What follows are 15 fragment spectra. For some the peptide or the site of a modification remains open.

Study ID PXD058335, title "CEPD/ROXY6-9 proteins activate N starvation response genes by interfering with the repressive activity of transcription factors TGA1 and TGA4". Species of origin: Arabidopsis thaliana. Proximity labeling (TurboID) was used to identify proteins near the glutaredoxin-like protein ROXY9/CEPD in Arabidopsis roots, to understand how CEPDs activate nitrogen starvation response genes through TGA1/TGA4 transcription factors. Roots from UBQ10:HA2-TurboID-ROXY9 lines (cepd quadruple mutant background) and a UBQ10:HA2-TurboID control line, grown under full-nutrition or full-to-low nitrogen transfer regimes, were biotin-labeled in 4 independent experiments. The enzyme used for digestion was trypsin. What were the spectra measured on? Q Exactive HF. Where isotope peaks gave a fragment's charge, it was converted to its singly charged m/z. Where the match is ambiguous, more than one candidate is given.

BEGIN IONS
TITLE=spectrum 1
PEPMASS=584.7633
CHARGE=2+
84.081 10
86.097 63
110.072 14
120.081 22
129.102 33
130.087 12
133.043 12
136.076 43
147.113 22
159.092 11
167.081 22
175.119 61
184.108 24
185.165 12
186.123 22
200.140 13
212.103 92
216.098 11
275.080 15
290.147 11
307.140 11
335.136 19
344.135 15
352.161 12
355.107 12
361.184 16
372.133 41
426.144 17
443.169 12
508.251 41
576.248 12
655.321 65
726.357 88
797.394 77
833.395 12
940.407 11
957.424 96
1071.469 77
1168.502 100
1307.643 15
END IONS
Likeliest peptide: PNC[+57.0215]AAFFADR (0.99)
Chemical formula: C51H73N15O15S; Intensity explained: 64%; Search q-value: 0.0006; From protein: Protein SGT1 homolog B (SGT1B, Q9SUT5); Peptide ends: one end was not made by the enzyme; Order not shown by the fragments: none
Ion assignments: Imm-F (120.08); Imm-C(cam) (133.04); y1+ (175.12); a2+ (184.11); b2+ (212.10); int(NC[+57.0215]) (275.08); y2+ (290.15); a3+ (344.14); b3-NH3+ (355.11); y3+ (361.18); b3+ (372.13); b4-NH3+ (426.14); b4+ (443.17); y4+ (508.25); p-NH3++ (576.25); y5+ (655.32); y6+ (726.36); y7+ (797.39); y8-NH3+ (940.41); y8+ (957.42); y9+ (1071.47)

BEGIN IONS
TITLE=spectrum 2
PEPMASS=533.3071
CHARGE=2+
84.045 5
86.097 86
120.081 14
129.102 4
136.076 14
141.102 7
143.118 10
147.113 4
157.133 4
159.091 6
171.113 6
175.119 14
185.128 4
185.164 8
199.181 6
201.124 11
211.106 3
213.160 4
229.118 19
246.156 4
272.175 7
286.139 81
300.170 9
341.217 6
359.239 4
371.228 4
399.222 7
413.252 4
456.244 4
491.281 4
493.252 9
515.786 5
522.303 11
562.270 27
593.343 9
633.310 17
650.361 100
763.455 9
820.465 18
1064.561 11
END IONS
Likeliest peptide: [+27.9949]-LSLHVEIAR (0.25); else LS[+27.9949]LHVEIAR (0.15)
These differ only in where the modification sits.
Ion assignments under the best match: Imm-E-H2O (84.05); Imm-L/I (86.10); y1+ (175.12); a2+ (201.12); b2-H2O+ (211.11); b2+ (229.12); y2+ (246.16); y3+ (359.24)

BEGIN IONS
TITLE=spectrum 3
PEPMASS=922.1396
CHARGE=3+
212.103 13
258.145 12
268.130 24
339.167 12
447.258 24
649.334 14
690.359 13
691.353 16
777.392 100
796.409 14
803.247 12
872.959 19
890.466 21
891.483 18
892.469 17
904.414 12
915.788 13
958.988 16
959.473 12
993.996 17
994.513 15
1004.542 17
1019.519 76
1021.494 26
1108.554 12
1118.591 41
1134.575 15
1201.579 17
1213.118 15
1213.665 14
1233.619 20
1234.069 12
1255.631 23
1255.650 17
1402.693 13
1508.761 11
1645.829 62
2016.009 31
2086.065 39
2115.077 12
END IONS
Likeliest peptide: unidentified

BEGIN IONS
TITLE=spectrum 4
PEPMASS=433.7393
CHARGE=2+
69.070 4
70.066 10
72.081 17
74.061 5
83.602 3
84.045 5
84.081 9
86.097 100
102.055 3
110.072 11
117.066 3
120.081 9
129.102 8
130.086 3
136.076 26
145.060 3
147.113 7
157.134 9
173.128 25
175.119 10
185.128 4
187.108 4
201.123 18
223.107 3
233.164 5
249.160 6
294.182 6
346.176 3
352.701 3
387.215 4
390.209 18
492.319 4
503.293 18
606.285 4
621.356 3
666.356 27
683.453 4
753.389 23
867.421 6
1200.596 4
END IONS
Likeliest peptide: ISYLTNR (0.50); else ISYITNR (0.50)
The I/L forms fit the peaks equally well.
Ion assignments under the best match: Imm-T (74.06); Imm-L/I (86.10); Imm-Y (136.08); a2+ (173.13); y1+ (175.12); b2+ (201.12); b3-H2O+ (346.18); y3+ (390.21); y4+ (503.29); y5+ (666.36); y6+ (753.39)

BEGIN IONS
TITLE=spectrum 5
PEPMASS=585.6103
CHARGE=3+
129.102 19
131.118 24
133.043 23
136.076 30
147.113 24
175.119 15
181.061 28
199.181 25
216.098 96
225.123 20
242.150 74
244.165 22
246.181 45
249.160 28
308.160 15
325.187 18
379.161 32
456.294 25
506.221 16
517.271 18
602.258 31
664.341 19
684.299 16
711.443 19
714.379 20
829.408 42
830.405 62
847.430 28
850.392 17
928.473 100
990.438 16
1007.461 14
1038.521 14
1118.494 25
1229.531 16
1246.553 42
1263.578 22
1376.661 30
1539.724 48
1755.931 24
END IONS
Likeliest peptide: QQDSRSKSSQQ[+0.9840]ETSR isolated at M+2 (0.10); else PSLM[+15.9949]GFVSGGTIGGDMGR (0.10); else QQDSRSKSSQ[+0.9840]QETSR isolated at M+2 (0.10); else QQ[+0.9840]DSRSKSSQQETSR isolated at M+2 (0.05)
Ion assignments under the best match: y1+ (175.12); b6-H2O+ (684.30); b7+ (830.41)

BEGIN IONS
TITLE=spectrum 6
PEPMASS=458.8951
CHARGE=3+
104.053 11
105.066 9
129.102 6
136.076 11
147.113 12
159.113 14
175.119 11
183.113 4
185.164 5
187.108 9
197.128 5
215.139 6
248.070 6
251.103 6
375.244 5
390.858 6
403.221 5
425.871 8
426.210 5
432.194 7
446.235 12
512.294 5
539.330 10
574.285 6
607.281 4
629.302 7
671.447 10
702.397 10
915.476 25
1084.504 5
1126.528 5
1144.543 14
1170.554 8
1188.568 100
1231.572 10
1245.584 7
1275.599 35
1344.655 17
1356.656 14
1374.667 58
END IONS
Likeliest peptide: unidentified

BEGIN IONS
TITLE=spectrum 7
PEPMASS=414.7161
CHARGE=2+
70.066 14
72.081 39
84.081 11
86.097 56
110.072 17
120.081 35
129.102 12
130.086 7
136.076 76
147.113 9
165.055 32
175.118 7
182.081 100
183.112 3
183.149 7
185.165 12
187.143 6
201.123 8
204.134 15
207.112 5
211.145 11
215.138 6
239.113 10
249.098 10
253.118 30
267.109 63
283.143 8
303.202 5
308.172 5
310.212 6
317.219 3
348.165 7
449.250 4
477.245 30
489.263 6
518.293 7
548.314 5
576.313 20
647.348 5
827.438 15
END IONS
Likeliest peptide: HEPLVAY (0.90)
Chemical formula: C39H57N9O11; Intensity explained: 69%; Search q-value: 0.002; Peptide ends: one end was not made by the enzyme; Order not shown by the fragments: H1-E2, P3-L4
Ion assignments: Imm-P (70.07); Imm-V (72.08); Imm-L/I (86.10); Imm-H (110.07); Imm-Y (136.08); y1+ (182.08); int(PL-CO) (183.15); int(PL) (211.15); a2+ (239.11); b2-H2O+ (249.10); y2+ (253.12); b2+ (267.11); int(PLV) (310.21); a4+ (449.25); b4+ (477.25); a5+ (548.31); b5+ (576.31); b6+ (647.35)

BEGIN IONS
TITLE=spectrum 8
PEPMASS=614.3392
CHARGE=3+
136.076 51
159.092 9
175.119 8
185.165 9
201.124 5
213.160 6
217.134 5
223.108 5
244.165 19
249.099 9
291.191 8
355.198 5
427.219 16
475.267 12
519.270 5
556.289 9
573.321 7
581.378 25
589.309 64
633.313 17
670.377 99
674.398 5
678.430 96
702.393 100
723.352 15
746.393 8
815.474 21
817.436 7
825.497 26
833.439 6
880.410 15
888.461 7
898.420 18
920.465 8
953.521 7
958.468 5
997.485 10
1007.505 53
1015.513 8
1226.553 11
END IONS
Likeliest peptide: HLFGTWSSVFPPPVLR isolated at M+1 (0.85)
Chemical formula: C90H130N22O20; Intensity explained: 26%; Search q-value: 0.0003; From protein: Polyadenylation and cleavage factor homolog 4 (PCFS4, Q0WPF2); Order not shown by the fragments: H1-T5, W6-V9, P12-L15
Ion assignments: Imm-W (159.09); y1+ (175.12); y5++ (291.19); b5+ (556.29); y5+ (581.38); y6+ (678.43); y7+ (825.50); b15++ (833.44); b8-H2O+ (898.42); b9-H2O+ (997.49)

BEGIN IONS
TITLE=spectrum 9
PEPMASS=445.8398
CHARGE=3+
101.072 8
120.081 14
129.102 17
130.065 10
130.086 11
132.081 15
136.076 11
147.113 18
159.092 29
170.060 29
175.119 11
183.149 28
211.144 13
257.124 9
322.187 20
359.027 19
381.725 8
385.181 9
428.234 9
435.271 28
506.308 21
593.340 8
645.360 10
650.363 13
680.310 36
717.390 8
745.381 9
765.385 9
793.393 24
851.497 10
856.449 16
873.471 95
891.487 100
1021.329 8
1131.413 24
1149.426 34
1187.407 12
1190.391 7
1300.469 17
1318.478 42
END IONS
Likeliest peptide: WTEEEEEAFK with a calcium ion in place of two protons (+37.947 Da) (unlocalised) (0.40)
Ion assignments: Imm-F (120.08); y1-H2O+ (129.10); y1-NH3+ (130.09); y1+ (147.11); Imm-W (159.09); y9-H2O+ (1131.41); y9+ (1149.43)

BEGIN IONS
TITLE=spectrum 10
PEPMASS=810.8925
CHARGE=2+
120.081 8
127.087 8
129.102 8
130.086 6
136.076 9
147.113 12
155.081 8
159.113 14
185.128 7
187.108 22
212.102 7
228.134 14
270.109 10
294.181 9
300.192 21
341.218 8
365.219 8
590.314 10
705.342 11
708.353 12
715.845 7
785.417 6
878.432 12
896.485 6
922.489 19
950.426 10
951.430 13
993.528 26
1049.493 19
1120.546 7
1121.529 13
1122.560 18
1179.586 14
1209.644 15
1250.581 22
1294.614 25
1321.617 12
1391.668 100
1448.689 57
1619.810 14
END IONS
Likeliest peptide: none found

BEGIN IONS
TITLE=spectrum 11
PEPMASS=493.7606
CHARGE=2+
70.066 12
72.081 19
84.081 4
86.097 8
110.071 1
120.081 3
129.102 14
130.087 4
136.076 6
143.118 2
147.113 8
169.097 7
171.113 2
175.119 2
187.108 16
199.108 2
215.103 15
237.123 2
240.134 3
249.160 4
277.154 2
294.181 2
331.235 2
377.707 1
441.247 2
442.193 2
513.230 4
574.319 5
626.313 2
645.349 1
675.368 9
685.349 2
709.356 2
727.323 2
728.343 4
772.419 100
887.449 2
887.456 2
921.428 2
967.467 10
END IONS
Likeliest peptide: VDPTNEALK (0.99)
Chemical formula: C42H71N11O16; Intensity explained: 80%; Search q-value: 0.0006; Peptide ends: one end was not made by the enzyme; Order not shown by the fragments: N5-E6
Ion assignments: Imm-P (70.07); Imm-V (72.08); Imm-K-NH3 (84.08); Imm-L/I (86.10); y1-H2O+ (129.10); y1-NH3+ (130.09); y1+ (147.11); int(PT-CO) (171.11); a2+ (187.11); int(PT) (199.11); b2+ (215.10); y3+ (331.24); y7-H2O++ (377.71); int(PTNE) (442.19); int(PTNEA) (513.23); y5+ (574.32); int(PTNEAL) (626.31); y6+ (675.37); b7+ (727.32); y7+ (772.42); y8+ (887.45)

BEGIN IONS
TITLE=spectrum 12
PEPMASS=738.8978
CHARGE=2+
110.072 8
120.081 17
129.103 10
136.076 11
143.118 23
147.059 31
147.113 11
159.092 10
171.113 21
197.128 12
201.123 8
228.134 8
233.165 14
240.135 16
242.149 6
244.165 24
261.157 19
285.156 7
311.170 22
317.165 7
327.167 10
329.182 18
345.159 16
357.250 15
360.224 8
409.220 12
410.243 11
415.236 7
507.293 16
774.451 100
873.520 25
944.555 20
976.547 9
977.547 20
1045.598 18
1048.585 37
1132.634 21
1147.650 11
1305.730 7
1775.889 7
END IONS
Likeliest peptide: LGC[+71.0371]STAVPAVFVGGK (0.70)
Ion assignments: Imm-F (120.08); y1-H2O+ (129.10); a2+ (143.12); y1+ (147.11); b2+ (171.11); int(VP) (197.13); y3+ (261.16); a3+ (317.17); b3+ (345.16); y4+ (360.22); int(PAVF) (415.24); y5+ (507.29); y8+ (774.45); y9+ (873.52); y10+ (944.56); y11+ (1045.60); y12+ (1132.63)

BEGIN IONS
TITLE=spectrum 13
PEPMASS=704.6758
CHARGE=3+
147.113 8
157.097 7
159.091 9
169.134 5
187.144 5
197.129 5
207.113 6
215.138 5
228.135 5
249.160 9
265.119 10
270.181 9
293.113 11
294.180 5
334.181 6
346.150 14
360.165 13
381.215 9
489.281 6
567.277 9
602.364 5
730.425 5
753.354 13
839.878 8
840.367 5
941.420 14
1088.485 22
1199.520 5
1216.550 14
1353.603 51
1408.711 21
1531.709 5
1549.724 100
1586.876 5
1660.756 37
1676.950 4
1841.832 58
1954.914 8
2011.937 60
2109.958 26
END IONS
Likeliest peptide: VGIYEPVHQFGMWGESFK isolated at M+1 (0.99)
Chemical formula: C100H139N23O26S; Intensity explained: 76%; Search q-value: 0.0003; Order not shown by the fragments: Y4-E5, P6-V7, G11-M12, G14-E15
Ion assignments: y1+ (147.11); b2+ (157.10); Imm-W (159.09); int(PV-CO) (169.13); int(PV) (197.13); int(YE-CO) (265.12); b3+ (270.18); int(YE) (293.11); y2+ (294.18); y3+ (381.22); y5+ (567.28); y6+ (753.35); y8+ (941.42); y9+ (1088.49); y10-NH3+ (1199.52); y10+ (1216.55); y11+ (1353.60); y13-H2O+ (1531.71); y13+ (1549.72); y14-H2O+ (1660.76); y15+ (1841.83); y16+ (1954.91); y17+ (2011.94)

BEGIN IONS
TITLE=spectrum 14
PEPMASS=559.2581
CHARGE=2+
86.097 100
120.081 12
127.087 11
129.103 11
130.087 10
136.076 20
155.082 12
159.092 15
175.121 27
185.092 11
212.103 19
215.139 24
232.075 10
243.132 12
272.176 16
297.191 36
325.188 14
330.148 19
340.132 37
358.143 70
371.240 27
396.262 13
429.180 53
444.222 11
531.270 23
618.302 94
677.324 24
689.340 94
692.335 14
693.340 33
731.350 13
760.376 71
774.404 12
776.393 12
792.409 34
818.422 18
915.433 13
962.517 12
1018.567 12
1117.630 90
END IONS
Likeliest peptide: C[+39.9949]TIAASC[+57.0215]PVR (0.70)
Ion assignments: Imm-L/I (86.10); y1+ (175.12); int(TI) (215.14); a3+ (330.15); b3-H2O+ (340.13); b3+ (358.14); y3+ (371.24); b4+ (429.18); y4+ (531.27); y5+ (618.30); y6+ (689.34); y7+ (760.38)

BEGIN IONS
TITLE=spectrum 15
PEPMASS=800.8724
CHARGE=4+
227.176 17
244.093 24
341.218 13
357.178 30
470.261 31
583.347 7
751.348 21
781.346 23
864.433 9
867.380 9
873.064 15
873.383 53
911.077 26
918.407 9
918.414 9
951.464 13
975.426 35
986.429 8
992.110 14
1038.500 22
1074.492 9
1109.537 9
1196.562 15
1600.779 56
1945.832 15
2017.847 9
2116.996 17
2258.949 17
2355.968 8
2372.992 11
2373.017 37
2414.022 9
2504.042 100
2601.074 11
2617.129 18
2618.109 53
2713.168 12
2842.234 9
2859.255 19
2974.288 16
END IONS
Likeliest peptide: ILNEILMNNQAHNNSSGGSMVGHGSFGNDGK isolated at M+1 (0.90)
Chemical formula: C131H207N43O47S2; Intensity explained: 48%; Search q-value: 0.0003; Order not shown by the fragments: N9-A11, H12-M20, G24-K31
Ion assignments: b2+ (227.18); int(NE) (244.09); b3+ (341.22); int(LNE) (357.18); b4+ (470.26); b5+ (583.35); y8+ (781.35); y9+ (918.41); y10+ (975.43); y11+ (1074.49); y20+ (1945.83); y23+ (2258.95); y24-NH3+ (2355.97); y24+ (2372.99); y25+ (2504.04); y26+ (2617.13); y27-NH3+ (2713.17); y28-NH3+ (2842.23); y28+ (2859.26)